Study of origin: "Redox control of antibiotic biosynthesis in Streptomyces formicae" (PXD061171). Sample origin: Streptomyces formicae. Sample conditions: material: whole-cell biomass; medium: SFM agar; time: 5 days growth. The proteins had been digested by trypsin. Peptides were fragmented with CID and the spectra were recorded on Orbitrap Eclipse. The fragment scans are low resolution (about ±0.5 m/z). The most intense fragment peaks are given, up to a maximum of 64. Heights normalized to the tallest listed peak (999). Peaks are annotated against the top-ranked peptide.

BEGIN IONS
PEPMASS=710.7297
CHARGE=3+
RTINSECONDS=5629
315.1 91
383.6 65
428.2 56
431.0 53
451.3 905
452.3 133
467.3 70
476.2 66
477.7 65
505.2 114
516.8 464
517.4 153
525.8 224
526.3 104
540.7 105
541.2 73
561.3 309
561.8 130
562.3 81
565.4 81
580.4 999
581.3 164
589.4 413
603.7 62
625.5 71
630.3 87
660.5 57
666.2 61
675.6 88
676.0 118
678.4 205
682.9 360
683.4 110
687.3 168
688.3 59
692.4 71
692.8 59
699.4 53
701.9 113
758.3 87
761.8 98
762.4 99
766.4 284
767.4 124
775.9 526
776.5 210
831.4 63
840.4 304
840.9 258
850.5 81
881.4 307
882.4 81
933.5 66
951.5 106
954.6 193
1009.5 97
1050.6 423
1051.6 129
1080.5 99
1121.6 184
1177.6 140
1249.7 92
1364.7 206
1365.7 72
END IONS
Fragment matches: 451.3 y1; 580.4 y2; 766.4 y3; 383.6 y3²⁺; 881.4 y4; 1009.5 y5; 505.2 y5²⁺; 1080.5 y6; 540.7 y6²⁺; 565.4 b2; 678.4 b3; 850.5 b5; 951.5 b6; 476.2 b6²⁺; 1050.6 b7; 525.8 b7²⁺; 1121.6 b8; 561.3 b8²⁺; 1249.7 b9; 625.5 b9²⁺; 1364.7 b10; 682.9 b10²⁺; 775.9 b11²⁺; 840.9 b12²⁺; 660.5 b3-H2O; 933.5 b6-H2O; 467.3 b6-H2O²⁺; 516.8 b7-H2O²⁺; 581.3 y2 iso1; 767.4 y3 iso1; 882.4 y4 iso1; 1051.6 b7 iso1; 1365.7 b10 iso1
Peptide matches:
1. [+304.2071]-FLIGDTVAQDWEK[+304.2071]: confident
PTMs: a TMTpro tag on the N-terminus and a TMTpro tag on K13; Molecular formula: C86[13C]14H154N18[15N]4O28; Monoisotopic mass: 2129.1654 Da; Mass error: +0.9 ppm; Species: Streptomyces formicae; Stretches of unproven order: F1-L2, G4-D5